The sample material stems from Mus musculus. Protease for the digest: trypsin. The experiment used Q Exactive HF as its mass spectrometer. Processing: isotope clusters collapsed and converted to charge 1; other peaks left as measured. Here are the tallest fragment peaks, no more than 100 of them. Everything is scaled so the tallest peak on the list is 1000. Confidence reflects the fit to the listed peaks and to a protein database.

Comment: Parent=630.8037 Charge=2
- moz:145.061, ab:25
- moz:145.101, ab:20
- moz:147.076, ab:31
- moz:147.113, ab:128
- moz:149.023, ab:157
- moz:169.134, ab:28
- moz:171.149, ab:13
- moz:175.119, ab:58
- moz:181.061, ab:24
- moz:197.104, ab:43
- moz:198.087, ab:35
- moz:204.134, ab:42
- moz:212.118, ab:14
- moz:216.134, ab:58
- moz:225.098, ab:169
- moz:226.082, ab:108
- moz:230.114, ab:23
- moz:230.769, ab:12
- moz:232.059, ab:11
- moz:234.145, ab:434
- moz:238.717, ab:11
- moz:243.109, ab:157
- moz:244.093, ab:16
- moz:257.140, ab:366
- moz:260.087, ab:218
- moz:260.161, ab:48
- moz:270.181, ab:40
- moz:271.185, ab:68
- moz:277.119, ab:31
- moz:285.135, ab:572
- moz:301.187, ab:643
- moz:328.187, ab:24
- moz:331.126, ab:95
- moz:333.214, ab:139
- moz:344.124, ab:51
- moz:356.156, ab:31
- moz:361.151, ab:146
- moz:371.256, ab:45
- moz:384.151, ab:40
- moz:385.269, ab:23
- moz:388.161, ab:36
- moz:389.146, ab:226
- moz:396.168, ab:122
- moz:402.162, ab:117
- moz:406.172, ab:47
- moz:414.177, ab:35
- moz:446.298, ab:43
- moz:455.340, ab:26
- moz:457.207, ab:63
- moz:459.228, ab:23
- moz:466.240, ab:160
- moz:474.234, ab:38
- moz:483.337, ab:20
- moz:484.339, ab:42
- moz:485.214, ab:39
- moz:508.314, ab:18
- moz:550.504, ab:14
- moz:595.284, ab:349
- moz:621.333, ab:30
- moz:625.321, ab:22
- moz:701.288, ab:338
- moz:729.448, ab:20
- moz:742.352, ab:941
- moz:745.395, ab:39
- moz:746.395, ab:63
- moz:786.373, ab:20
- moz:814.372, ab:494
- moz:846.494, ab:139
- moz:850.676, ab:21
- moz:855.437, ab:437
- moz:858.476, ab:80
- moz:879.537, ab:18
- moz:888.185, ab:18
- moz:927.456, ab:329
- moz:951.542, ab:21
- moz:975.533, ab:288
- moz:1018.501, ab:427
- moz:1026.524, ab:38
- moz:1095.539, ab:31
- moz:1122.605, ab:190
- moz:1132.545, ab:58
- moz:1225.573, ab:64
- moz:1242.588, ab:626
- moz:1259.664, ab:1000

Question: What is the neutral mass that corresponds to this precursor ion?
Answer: Using (m/z − 1.00728) × 2, the mass is 1259.593 Da.

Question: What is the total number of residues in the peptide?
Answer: Number of residues: 9.

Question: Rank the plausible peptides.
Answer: QNYLFEQYR
Match probability: 99%

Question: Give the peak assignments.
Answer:
| m/z | ion |
|---|---|
| 742.35 | y(5) |
| 855.44 | y(6) |
| 1018.50 | y(7) |
| 595.28 | y(4) |
| 389.15 | b(3)-NH3 |
| 225.10 | b(2)-H2O |
| 466.24 | y(3) |
| 243.11 | b(2) |
| 226.08 | b(2)-NH3 |
| 175.12 | y(1) |
| 1132.55 | y(8) |
| 406.17 | b(3) |
| 388.16 | b(3)-H2O |